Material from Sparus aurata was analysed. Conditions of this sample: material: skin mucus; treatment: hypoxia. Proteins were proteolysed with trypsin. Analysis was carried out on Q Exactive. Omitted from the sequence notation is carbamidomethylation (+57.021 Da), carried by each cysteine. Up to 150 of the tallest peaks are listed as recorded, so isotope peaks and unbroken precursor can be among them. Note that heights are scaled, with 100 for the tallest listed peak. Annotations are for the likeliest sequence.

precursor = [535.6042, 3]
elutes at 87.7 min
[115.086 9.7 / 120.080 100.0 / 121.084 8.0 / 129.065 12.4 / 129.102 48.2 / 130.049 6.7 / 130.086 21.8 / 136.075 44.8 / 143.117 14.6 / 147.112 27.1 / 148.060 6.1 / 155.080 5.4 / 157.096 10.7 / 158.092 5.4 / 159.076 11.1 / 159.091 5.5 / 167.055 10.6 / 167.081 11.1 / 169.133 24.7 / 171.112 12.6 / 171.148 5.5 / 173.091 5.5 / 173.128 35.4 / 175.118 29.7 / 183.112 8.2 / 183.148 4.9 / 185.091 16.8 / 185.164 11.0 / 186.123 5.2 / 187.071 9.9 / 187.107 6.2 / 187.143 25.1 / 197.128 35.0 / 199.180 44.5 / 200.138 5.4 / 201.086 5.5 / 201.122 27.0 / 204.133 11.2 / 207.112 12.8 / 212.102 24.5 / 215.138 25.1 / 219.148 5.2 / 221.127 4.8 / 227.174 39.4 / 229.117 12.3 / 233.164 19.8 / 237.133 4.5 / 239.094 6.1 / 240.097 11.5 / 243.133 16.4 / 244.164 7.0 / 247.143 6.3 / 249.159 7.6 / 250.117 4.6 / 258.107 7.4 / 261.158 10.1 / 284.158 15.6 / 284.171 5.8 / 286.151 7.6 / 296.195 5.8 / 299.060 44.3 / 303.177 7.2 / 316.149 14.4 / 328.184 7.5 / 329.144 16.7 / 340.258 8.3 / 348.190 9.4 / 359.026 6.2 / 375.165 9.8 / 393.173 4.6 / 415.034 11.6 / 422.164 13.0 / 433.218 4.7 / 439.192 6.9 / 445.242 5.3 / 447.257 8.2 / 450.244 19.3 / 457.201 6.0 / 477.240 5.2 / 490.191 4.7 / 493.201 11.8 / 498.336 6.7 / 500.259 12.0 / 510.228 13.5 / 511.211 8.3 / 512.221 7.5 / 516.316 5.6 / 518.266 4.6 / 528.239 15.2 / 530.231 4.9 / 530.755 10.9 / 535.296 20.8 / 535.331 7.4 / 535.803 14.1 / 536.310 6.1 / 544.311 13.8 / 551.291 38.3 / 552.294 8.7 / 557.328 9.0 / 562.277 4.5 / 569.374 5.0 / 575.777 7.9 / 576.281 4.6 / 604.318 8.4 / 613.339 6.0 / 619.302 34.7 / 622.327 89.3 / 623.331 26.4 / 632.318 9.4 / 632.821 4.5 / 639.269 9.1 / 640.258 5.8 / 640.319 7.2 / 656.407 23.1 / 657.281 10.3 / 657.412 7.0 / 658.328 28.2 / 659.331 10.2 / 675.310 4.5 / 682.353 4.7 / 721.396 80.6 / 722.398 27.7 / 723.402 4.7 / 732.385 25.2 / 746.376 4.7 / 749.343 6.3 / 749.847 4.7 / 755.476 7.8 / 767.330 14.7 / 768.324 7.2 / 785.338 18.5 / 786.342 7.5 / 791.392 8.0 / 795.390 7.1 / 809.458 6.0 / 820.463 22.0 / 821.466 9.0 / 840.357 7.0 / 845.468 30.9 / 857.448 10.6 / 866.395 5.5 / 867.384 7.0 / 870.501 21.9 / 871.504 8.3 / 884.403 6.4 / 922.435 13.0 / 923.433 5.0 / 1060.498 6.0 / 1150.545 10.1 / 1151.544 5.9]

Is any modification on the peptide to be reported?
Negative.

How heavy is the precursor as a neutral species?
That works out to 1603.791 Da: (m/z − 1.00728) × 3.

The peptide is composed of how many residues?
Length: 15 residues.

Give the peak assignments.
175.118: y1 +R; 303.177: y2 +Q; 450.244: y3 +F; 551.291: y4 +T; 622.327: y5 +A; 721.396: y6 +V; 820.463: y7 +V; 457.201: b5; 528.239: b6 +A; 657.281: b7 +E; 785.338: b8 +Q; 884.403: b9 +V; 158.092: y1-NH3; 286.151: y2-NH3; 433.218: y3-NH3; 604.318: y5-H2O; 658.328: y12-NH3++; 439.192: b5-H2O; 510.228: b6-H2O; 511.211: b6-NH3; 639.269: b7-H2O; 640.258: b7-NH3; 767.330: b8-H2O; 866.395: b9-H2O; 867.384: b9-NH3; 329.144: internal AEQ; 120.080: imm. F; 121.084: imm. F isotope; 552.294: y4 isotope; 623.331: y5 isotope; 722.398: y6 isotope; 723.402: y6 2nd isotope; 786.342: b8 isotope; 821.466: y7 isotope

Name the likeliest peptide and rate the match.
  QSGPSAEQVVATFQR (confidence 99%)
Apparently also in the isolation window: FLSPVVPNYDNVHPNYHK (4+), giving 147.112: y1; 261.158: b2; 284.171: y2; 348.190: b3; 445.242: b4; 544.311: b5; 795.390: y6